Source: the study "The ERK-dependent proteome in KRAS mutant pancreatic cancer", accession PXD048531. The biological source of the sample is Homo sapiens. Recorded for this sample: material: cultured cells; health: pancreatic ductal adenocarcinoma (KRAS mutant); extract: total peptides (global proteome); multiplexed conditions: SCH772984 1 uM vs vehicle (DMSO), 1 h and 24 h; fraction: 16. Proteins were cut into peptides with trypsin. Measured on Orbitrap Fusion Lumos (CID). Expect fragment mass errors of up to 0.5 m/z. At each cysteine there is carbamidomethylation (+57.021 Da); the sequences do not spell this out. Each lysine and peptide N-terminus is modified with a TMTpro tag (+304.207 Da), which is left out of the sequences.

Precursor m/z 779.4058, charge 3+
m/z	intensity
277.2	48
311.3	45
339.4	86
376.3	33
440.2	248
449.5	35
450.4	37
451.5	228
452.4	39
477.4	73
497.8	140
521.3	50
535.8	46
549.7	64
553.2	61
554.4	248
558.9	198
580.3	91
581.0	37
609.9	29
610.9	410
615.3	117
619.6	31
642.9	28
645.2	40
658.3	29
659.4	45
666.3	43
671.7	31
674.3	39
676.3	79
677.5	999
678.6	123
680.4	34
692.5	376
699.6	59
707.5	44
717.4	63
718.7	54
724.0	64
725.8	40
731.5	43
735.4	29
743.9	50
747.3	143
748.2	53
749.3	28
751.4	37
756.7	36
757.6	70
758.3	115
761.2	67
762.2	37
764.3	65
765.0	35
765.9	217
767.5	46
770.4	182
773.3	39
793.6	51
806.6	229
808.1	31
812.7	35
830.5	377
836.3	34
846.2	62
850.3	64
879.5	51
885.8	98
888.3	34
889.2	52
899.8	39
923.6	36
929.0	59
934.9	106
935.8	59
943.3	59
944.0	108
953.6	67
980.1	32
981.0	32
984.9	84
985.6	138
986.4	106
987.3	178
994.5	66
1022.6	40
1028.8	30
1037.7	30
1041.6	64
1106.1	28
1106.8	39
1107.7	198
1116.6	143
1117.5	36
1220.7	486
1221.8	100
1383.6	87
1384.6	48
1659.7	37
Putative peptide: M[+15.9949]IDAGDALIYM[+15.9949]EPEK
Reliability: 0.99
Modifications: oxidation on M1 and oxidation on M11; Theoretical neutral mass: 2335.1937 Da; Mass error: +0.8 ppm; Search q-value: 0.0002; Organism: Homo sapiens
What each peak is: 677.5 (y3), 1220.7 (b9), 610.9 (b9++), 830.5 (b12++), 692.5 (b10++), 554.4 (b8++), 806.6 (y4), 451.5 (y1), 765.9 (b11++), 1107.7 (b8), 558.9 (y6++), 1116.6 (y6), 497.8 (b7++), 678.6 (y3 iso1), 615.3 (y7++), 1221.8 (b9 iso1), 580.3 (y2), 339.4 (y3++), 953.6 (y5), 994.5 (b7), 793.6 (y11++), 659.4 (y3-H2O), 707.5 (y9++), 751.4 (b4), 923.6 (b6), 1117.5 (y6 iso1), 765.0 (y10++), 680.4 (b3)